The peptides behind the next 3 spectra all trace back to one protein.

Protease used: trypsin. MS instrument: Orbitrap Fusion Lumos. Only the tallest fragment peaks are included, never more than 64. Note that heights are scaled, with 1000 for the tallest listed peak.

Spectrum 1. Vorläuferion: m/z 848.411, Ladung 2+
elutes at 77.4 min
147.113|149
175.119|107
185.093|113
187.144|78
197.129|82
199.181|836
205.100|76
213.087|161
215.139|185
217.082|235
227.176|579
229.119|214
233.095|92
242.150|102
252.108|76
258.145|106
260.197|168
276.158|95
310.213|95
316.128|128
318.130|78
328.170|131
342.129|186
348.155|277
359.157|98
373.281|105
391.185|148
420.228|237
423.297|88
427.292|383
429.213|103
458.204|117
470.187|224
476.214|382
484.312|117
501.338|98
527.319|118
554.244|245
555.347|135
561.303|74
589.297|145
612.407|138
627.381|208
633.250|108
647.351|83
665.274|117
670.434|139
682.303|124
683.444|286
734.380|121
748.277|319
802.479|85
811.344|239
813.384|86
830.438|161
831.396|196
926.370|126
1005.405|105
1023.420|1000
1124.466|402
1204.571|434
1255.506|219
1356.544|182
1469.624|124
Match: LILTMTPDEQYDEK
P(correct): 0.99
Fragment assignments: y8 (1023.420), a2 (199.181), b2 (227.176), y9 (1124.466), internal-PDEQYD (748.277), y4 (554.244), y6 (811.344), internal-PDEQ (470.187), y10 (1255.506), internal-PDE (342.129), internal-LT (215.139), y11 (1356.544), internal-PD (213.087), y1 (147.113), y3 (391.185), y7 (926.370), y5 (682.303), y12 (1469.624), y5-17 (665.274), internal-PD-28 (185.093), internal-PDEQY (633.250), y2-18 (258.145), y8-18 (1005.405), y2 (276.158), internal-TM (233.095), b4-18 (423.297), internal-LT-18 (197.129), internal-LT-28 (187.144), internal-TM-28 (205.100)

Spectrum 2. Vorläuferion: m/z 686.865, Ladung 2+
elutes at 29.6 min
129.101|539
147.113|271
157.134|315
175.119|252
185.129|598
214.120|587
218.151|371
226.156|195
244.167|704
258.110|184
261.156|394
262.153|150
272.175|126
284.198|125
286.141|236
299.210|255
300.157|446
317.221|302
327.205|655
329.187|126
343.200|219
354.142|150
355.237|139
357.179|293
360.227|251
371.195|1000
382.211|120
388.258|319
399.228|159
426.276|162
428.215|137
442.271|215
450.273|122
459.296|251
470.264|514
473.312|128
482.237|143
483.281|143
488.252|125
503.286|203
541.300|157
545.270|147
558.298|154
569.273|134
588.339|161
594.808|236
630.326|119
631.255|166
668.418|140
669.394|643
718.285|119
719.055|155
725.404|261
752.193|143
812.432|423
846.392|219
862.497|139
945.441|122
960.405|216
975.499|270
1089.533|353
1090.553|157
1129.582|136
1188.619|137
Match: LAVNYSHESKPK
P(correct): 0.99
Fragment assignments: y2 (244.167), b2 (185.129), y7 (812.432), y9 (1089.533), a2 (157.134), y1 (147.113), y8 (975.499), y6 (725.404), y4 (459.296), y10^2 (594.808), y4-17 (442.271), y2-18 (226.156), y5 (588.339), internal-SHE (354.142), y9^2 (545.270), internal-HESK (482.237), y3-17 (355.237), y10 (1188.619), b10 (1129.582), y8^2 (488.252), b3 (284.198), y11^2 (630.326)

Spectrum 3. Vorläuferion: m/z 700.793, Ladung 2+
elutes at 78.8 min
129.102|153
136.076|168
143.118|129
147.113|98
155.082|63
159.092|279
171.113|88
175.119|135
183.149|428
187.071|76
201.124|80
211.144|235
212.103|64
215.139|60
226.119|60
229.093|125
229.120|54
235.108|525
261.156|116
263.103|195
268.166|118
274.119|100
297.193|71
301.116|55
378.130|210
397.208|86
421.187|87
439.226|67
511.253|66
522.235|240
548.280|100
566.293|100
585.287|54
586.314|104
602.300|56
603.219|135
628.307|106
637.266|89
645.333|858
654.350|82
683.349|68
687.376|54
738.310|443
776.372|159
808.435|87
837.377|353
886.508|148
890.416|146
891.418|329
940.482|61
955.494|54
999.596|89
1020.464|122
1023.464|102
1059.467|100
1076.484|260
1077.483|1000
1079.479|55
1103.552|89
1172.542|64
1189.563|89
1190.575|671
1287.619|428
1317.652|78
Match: DFDWVTDTC[Carbamidomethyl]NK
P(correct): 0.99
Fragment assignments: a2 (235.108), y6 (738.310), y7 (837.377), immonium W (159.092), y4 (522.235), b3 (378.130), b2 (263.103), y1-18 (129.102), y2 (261.156), y8 (1023.464), y1 (147.113), y5 (637.266), y3 (421.187)

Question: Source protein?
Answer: Presequence protease, mitochondrial (g.27585, A0A1B6GPN1, Cuerna arida).

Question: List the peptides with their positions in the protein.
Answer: DFDWVTDTCNK (410-420), LILTMTPDEQYDEK (510-523), LAVNYSHESKPK (789-800).

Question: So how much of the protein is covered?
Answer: 37 of its 962 residues (4%).